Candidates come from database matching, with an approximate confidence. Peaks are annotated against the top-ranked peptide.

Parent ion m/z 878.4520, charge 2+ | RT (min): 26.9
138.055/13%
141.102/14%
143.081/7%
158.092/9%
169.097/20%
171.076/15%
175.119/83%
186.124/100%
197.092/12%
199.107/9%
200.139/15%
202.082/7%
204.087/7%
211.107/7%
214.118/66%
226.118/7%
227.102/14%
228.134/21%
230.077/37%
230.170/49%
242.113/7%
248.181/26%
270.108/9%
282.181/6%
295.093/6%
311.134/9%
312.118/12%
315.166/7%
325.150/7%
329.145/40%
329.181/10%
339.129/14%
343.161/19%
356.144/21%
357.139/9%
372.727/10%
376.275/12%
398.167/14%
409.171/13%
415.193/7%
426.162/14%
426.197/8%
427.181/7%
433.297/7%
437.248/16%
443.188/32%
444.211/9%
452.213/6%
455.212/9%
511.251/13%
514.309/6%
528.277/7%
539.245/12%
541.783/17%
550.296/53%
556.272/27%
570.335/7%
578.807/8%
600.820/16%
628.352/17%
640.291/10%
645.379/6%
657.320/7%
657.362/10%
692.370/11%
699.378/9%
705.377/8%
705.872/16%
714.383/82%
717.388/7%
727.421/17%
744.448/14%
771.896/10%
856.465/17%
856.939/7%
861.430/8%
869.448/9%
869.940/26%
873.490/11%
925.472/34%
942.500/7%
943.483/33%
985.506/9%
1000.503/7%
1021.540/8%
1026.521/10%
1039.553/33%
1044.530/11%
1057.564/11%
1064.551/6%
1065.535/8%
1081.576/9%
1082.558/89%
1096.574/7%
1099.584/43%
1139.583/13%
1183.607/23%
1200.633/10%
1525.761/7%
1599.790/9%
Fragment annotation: y1 +R 175.119; y5 645.379; y6 +V 744.448; y7 +E 873.490; y7²⁺ 437.248; y9 +PE 1099.584; y9²⁺ 550.296; y10 +T 1200.633; y10²⁺ 600.820; y11²⁺ +L 657.362; y12²⁺ +N 714.383; y13²⁺ +D 771.896; b2 +NV 214.118; b3 +D 329.145; b4 +N 443.188; b5 +L 556.272; b6 +T 657.320; y1-NH3 158.092; y4-NH3 514.309; y5-NH3 628.352; y6-NH3 727.421; y7-NH3 856.465; y8-NH3 985.506; y9-H2O 1081.576; y9-NH3 1082.558; y9-NH3²⁺ 541.783; y10-NH3 1183.607; y12-H2O²⁺ 705.377; y12-NH3²⁺ 705.872; y13-NH3 1525.761; b2-NH3 197.092; b3-H2O 311.134; b3-NH3 312.118; b4-NH3 426.162; b5-NH3 539.245; b6-NH3 640.291; a2 186.124; a4 415.193; a5 528.277; p-H2O²⁺ 869.448; p-NH3²⁺ 869.940; int. TP 199.107; int. NL-CO 200.139; int. NS 202.082; int. PE 227.102; int. NL 228.134; int. DN 230.077; int. NSL 315.166; int. NLT 329.181; int. DNL 343.161; int. PEE 356.144; int. DNLT 444.211; int. PEEV 455.212
Peptide: NVDNLTPEEVNSLRR (0.99)
Molecular formula: C72H122N24O27
Mass error: -1.0 ppm
Backbone bonds with an ion: 9 of 14
From protein: Hemocyanin type 2 (A0A7R6MNQ8)
Observed mass: 1754.889 Da

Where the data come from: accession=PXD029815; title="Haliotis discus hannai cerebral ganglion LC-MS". The sample was obtained from Haliotis discus hannai. Ganglia lysed in urea/SDS buffer, trypsin digested, desalted, TMT 10-plex labelled, high-pH C18 fractionated into 10 fractions; EASY-nLC 1200 with Q Exactive HF-X, positive DDA, top-40 HCD. Sample details: run type: fraction series; material: cerebral ganglion; time of day: 00:00 (group D) and 12:00 (group L) mixed in TMT set. Cleavage enzyme: trypsin. Peptides were fragmented with HCD.